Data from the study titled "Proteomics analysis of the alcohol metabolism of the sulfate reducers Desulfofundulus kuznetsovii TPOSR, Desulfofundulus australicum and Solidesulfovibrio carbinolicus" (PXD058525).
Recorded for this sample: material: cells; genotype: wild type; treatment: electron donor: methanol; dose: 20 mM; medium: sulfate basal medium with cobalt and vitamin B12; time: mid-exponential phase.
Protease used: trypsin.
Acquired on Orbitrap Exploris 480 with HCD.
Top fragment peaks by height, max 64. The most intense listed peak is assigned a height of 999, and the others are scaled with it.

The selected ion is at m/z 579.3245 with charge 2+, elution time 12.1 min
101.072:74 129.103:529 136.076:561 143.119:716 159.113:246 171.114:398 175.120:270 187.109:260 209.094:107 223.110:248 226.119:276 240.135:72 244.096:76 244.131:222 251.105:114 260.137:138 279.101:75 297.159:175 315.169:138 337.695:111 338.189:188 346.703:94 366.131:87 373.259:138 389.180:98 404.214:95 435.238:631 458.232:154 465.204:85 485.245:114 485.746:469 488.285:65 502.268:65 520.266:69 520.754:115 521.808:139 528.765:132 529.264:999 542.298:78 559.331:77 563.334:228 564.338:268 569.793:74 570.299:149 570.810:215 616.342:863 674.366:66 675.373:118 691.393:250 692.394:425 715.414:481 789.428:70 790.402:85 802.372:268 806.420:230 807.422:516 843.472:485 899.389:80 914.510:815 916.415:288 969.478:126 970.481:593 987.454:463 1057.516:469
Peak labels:
- Q immonium, 101.072
- y1, 175.120
- b2-H2O, 226.119
- internal GAD, 244.096
- b2, 244.131
- b3-H2O, 297.159
- b3, 315.169
- y3, 373.259
- y4, 488.285
- y10^2, 521.808
- b5, 542.298
- y5, 559.331
- precursor-NH3^2, 570.810
- y6, 616.342
- y7, 715.414
- y8, 843.472
- y9, 914.510
Possible sequences:
1. DKAQVGADVVR [confident, 99%]
Matched intensity: 28%; Backbone bonds with an ion: 9 of 10; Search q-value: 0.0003; Protein: Methyl-accepting chemotaxis protein (C3Y92_16285, A0A4P6HNQ7); Location: 545-555; Precursor neutral mass: 1156.634 Da; Stretches of unproven order: none
Apparently also in the isolation window: VSYDQKPYR [z=2] - b2 187.109, y3 435.238, b4 465.204, y4 563.334, y5 691.393, y6 806.420